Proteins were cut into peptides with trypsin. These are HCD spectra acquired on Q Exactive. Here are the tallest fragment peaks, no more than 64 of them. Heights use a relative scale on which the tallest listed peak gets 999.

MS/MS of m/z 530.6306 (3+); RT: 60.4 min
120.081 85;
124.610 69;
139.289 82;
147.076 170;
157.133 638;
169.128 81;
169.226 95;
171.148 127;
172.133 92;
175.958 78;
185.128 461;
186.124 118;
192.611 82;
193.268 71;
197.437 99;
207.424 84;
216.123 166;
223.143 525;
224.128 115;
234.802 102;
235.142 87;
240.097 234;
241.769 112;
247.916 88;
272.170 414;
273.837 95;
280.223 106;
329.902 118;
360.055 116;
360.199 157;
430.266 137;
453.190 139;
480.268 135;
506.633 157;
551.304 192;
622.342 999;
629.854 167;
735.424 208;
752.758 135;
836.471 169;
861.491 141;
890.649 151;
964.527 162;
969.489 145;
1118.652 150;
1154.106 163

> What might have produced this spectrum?
ALEQALQTLAAAHPR
How sure: firm

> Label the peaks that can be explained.
a2 (157.133), b2 (185.128), y2 (272.170), y4 (480.268), y5 (551.304), y6 (622.342), y12-H2O++ (629.854), y7 (735.424), y8 (836.471), y9 (964.527)